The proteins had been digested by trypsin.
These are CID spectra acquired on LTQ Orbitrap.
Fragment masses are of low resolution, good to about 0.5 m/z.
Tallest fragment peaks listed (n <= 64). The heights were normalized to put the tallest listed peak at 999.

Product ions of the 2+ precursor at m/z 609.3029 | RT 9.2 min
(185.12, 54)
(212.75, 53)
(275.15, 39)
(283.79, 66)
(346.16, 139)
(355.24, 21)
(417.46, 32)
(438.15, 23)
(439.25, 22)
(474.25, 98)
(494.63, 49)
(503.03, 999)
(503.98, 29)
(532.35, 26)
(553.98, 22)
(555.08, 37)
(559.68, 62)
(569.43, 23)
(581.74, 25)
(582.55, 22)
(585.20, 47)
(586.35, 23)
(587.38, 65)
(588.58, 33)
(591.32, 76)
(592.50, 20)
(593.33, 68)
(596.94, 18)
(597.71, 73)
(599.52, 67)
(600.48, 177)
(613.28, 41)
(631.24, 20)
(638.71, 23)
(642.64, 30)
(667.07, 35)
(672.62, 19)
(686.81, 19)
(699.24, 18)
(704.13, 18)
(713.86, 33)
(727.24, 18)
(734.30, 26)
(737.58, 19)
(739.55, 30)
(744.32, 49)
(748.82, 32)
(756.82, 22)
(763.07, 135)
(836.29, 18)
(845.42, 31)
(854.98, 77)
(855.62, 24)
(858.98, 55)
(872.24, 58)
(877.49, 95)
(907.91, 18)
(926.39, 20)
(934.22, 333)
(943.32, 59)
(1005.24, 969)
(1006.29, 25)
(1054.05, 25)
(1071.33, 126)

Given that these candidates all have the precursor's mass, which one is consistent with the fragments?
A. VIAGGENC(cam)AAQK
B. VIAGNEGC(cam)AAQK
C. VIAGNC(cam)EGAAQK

Final answer: C, VIAGNC(cam)EGAAQK. b and y ions matched in the spectrum: 14 for A, 15 for B and 17 for C.

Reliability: confident, 99%
Peak labels: 503.03 y10²⁺ | 1005.24 y10 | 934.22 y9 | 600.48 parent-H2O²⁺ | 346.16 y3 | 763.07 y7 | 1071.33 b11 | 474.25 y5 | 877.49 y8 | 943.32 b10 | 872.24 b9 | 185.12 a2 | 744.32 b7 | 585.20 y6-H2O | 275.15 y2 | 1006.29 y10 M+1 | 586.35 y6-H2O M+1 | 438.15 b5-NH3 | 926.39 b10-NH3